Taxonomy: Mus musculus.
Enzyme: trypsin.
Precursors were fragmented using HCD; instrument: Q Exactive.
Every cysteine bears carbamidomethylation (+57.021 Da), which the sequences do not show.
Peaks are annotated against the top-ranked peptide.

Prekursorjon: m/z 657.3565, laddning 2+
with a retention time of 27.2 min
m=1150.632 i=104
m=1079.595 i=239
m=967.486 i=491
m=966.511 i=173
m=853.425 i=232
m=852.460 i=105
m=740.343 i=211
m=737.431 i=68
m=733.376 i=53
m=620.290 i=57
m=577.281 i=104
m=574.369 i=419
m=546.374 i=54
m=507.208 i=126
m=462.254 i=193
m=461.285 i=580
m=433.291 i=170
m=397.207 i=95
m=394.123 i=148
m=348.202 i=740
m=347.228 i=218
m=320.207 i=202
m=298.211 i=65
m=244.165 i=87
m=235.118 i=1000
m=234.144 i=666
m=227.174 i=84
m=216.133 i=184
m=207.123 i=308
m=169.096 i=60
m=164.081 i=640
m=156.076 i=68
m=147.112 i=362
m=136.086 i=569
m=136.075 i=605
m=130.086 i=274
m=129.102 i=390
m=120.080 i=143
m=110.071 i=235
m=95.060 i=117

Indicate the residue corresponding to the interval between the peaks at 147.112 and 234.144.
The gap comes to 87.032. The residue that fits is serine (S), residue mass 87.032.

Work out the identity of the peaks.
147.112: y_1
234.144: y_2
347.228: y_3
462.254: y_4
577.281: y_5
740.343: y_6
853.425: y_7
966.511: y_8
1079.595: y_9
1150.632: y_10
164.081: b_1
235.118: b_2
348.202: b_3
461.285: b_4
574.369: b_5
737.431: b_6
852.460: b_7
967.486: b_8
129.102: y_1-H2O
130.086: y_1-NH3
216.133: y_2-H2O
136.086: a_1
207.123: a_2
320.207: a_3
433.291: a_4
546.374: a_5
227.174: LI internal
298.211: ALI internal
394.123: YDD internal
507.208: IYDD internal
110.071: imm H
136.075: imm Y

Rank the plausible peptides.
[Delta:H(2)C(2)]-HALIIYDDLSK, fairly high